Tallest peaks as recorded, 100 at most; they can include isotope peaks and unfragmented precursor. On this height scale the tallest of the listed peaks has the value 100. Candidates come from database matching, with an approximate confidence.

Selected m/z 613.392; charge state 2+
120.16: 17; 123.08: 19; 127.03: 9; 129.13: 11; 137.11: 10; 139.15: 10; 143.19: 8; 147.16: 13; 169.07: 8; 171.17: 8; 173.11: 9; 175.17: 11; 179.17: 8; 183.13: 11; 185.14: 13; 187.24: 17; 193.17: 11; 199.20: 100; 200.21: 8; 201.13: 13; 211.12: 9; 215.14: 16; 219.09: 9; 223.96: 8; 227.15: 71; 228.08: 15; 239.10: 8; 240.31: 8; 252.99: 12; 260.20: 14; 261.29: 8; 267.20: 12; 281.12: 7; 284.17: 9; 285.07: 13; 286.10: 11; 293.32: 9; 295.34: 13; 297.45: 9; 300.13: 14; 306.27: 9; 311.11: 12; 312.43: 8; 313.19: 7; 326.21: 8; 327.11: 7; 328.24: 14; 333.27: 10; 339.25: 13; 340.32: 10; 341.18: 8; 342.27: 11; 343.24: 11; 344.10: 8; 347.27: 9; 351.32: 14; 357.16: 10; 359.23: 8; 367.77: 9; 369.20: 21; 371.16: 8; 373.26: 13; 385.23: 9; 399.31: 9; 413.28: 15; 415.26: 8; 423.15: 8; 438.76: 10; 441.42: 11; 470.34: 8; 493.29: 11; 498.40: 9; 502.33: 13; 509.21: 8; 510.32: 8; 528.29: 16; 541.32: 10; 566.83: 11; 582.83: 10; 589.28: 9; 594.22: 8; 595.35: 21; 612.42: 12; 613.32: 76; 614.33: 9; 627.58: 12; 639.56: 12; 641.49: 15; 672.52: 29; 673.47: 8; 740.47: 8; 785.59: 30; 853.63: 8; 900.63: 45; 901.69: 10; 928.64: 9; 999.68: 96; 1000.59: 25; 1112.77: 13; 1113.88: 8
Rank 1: ILVDLGIEILK
Confidence in the match: 0.99
Mods: none | Chemical formula: C58H104N12O16 | Share of listed intensity explained: 36% | Bonds covered: 9 of 10 | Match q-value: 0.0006 | Source protein: Transaldolase (tal, P57194) | Location: 76-86 | Order not shown by the fragments: G6-I7
Marked peaks: y1-H2O = 129.13, y1 = 147.16, a2 = 199.20, b2 = 227.15, y2 = 260.20, b3 = 326.21, y3 = 373.26, b4 = 441.42, y4 = 502.33, y6 = 672.52, y6 isotope = 673.47, y7 = 785.59, b8 = 853.63, y8 = 900.63, y8 isotope = 901.69, y9 = 999.68, y9 isotope = 1000.59, y10 = 1112.77, y10 isotope = 1113.88

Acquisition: The biological source of the sample is Buchnera aphidicola str. APS (Acyrthosiphon pisum). Tests a procedure to isolate flagellum basal body complexes from the membrane of the aphid endosymbiont Buchnera aphidicola. Samples were taken at five successive purification steps (lysate, pH 10, first spin, third spin, final pellet) and analysed by proteomics to follow the enrichment of flagellum-related proteins. The digest was prepared with trypsin. The spectra were recorded on Orbitrap Fusion. Fragment tolerance: 0.5 m/z.